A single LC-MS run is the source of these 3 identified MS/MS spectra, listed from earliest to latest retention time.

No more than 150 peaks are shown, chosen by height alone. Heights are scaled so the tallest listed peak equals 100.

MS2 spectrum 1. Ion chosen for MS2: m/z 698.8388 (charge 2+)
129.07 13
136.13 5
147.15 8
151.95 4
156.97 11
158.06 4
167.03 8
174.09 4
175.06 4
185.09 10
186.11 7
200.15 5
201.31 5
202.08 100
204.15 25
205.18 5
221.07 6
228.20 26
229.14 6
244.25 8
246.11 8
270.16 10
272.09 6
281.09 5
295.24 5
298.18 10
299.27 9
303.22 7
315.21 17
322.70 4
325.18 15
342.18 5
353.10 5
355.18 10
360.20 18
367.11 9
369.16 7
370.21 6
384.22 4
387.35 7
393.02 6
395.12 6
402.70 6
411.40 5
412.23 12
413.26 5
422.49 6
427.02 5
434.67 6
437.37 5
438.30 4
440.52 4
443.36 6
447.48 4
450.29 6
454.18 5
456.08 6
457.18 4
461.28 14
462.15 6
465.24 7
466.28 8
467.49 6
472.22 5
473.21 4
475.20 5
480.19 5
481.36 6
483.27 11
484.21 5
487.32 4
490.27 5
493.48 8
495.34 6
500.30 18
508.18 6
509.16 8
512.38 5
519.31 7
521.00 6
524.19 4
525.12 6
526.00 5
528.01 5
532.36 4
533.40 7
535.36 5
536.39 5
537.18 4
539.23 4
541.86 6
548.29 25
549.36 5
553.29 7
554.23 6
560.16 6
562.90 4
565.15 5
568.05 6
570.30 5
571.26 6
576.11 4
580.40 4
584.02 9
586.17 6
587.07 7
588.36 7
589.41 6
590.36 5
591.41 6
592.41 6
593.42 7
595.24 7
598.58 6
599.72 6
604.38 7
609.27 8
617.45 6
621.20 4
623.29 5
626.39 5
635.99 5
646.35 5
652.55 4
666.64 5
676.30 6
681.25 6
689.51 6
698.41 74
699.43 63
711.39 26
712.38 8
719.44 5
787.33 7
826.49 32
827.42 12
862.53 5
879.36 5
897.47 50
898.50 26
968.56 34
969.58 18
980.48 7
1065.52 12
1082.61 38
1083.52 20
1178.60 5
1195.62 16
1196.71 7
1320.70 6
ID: SNLNAADYSTGVGK
Confidence: 99%
Close rivals: -
Annotated peaks: 129.07 [y1-H2O] | 136.13 [imm Y] | 147.15 [y1] | 174.09 [a2] | 185.09 [b2-NH3] | 202.08 [b2] | 204.15 [y2] | 298.18 [b3-NH3] | 303.22 [y3] | 315.21 [b3] | 342.18 [y4-H2O] | 360.20 [y4] | 412.23 [b4-NH3] | 461.28 [y5] | 462.15 [y5 iso1] | 483.27 [b5-NH3] | 484.21 [b5-NH3 iso1] | 500.30 [b5] | 548.29 [y6] | 549.36 [y6 iso1] | 553.29 [b6-H2O] | 571.26 [b6] | 711.39 [y7] | 712.38 [y7 iso1] | 826.49 [y8] | 827.42 [y8 iso1] | 897.47 [y9] | 898.50 [y9 iso1] | 968.56 [y10] | 969.58 [y10 iso1] | 1065.52 [y11-NH3] | 1082.61 [y11] | 1083.52 [y11 iso1] | 1178.60 [y12-NH3] | 1195.62 [y12] | 1196.71 [y12 iso1]

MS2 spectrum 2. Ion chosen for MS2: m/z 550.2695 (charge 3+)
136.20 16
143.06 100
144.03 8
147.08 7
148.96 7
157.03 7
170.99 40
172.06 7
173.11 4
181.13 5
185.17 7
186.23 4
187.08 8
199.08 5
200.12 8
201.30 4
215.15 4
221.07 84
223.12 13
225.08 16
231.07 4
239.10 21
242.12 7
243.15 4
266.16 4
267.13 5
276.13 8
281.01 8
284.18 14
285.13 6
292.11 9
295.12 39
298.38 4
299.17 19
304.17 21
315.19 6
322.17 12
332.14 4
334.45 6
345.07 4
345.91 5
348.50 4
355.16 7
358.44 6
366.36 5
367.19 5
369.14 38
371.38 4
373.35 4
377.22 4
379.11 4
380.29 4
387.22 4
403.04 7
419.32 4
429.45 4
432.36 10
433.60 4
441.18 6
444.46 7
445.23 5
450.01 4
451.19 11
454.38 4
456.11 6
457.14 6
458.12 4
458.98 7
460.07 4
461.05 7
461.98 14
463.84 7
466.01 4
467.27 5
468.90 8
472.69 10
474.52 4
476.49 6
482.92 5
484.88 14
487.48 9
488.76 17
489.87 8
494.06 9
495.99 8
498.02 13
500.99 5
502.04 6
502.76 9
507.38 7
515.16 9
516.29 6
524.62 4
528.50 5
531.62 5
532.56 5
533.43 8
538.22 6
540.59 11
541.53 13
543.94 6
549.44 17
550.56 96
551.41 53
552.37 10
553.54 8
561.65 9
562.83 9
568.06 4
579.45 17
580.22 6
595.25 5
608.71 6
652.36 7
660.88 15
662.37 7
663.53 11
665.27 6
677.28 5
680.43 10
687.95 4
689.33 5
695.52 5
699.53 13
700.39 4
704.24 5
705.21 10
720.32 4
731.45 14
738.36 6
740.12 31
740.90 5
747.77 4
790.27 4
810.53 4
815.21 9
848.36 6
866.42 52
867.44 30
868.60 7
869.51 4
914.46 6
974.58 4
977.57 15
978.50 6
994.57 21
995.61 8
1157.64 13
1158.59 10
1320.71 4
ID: AVASYYQGEEPGLHK
Confidence: 99%
Close rivals: -
Annotated peaks: 136.20 [imm Y] | 143.06 [a2] | 147.08 [y1] | 170.99 [b2] | 242.12 [b3] | 276.13 [y5^2] | 284.18 [y2] | 454.38 [y4] | 498.02 [y9^2] | 579.45 [y10^2] | 660.88 [y11^2] | 680.43 [y6] | 740.12 [y13^2] | 866.42 [y8] | 867.44 [y8 iso1] | 994.57 [y9] | 995.61 [y9 iso1] | 1157.64 [y10] | 1158.59 [y10 iso1] | 1320.71 [y11]

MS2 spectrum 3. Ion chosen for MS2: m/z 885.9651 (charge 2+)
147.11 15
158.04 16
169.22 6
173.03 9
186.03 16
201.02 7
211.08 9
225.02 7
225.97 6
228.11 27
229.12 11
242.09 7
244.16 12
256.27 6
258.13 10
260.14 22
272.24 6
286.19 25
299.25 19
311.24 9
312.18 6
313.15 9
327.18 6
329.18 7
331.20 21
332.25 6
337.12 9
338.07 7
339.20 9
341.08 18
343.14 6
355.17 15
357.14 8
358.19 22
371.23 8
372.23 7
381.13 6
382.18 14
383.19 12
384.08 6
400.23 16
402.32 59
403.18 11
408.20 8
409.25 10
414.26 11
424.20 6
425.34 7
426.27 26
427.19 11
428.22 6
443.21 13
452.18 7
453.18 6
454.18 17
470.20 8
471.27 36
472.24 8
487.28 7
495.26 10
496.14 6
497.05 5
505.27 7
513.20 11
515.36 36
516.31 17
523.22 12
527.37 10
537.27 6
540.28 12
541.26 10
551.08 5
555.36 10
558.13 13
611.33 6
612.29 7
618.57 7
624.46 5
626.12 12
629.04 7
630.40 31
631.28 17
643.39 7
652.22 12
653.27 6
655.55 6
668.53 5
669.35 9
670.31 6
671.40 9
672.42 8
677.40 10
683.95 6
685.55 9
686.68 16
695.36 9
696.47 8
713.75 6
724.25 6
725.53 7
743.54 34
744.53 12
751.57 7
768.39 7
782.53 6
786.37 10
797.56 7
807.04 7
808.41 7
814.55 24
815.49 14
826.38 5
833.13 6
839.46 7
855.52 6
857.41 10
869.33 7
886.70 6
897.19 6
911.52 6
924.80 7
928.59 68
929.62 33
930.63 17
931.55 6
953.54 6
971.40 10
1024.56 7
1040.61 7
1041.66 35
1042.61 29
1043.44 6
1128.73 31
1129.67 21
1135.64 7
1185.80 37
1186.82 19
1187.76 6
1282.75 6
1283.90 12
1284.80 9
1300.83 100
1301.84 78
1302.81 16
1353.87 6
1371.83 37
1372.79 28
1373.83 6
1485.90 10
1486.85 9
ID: GDLNADGSINALDIAALK
Confidence: 99%
Close rivals: -
Annotated peaks: 147.11 [y1] | 173.03 [b2] | 258.13 [a3] | 260.14 [y2] | 286.19 [b3] | 331.20 [y3] | 382.18 [b4-H2O] | 400.23 [b4] | 402.32 [y4] | 403.18 [y4 iso1] | 443.21 [a5] | 454.18 [b5-NH3] | 471.27 [b5] | 472.24 [b5 iso1] | 515.36 [y5] | 516.31 [y5 iso1] | 630.40 [y6] | 643.39 [b7] | 686.68 [y14^2] | 725.53 [y7-H2O] | 743.54 [y7] | 744.53 [y7 iso1] | 797.56 [y8-NH3] | 814.55 [y8] | 815.49 [y8 iso1] | 826.38 [b9-NH3] | 911.52 [y9-NH3] | 928.59 [y9] | 929.62 [y9 iso1] | 1041.66 [y10] | 1042.61 [y10 iso1] | 1128.73 [y11] | 1129.67 [y11 iso1] | 1185.80 [y12] | 1186.82 [y12 iso1] | 1282.75 [y13-H2O] | 1300.83 [y13] | 1301.84 [y13 iso1] | 1353.87 [y14-H2O] | 1371.83 [y14] | 1372.79 [y14 iso1] | 1485.90 [y15] | 1486.85 [y15 iso1]

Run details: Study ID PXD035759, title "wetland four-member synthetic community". Conditions of this sample: organism: Ruminiclostridium cellulolyticum + Desulfovibrio vulgaris + Methanospirillum hungatei + Methanosaeta concilii; strain: H10 + Hildenborough + JF-1 + GP6; material: cells (quad-culture cell pellet); medium: modified VM medium with 10 g/L cellulose. The protein sample was treated with trypsin for digestion. Instrument and fragmentation method: LTQ Orbitrap Elite, HCD. Low-resolution MS/MS; allow 0.5 m/z on fragment masses.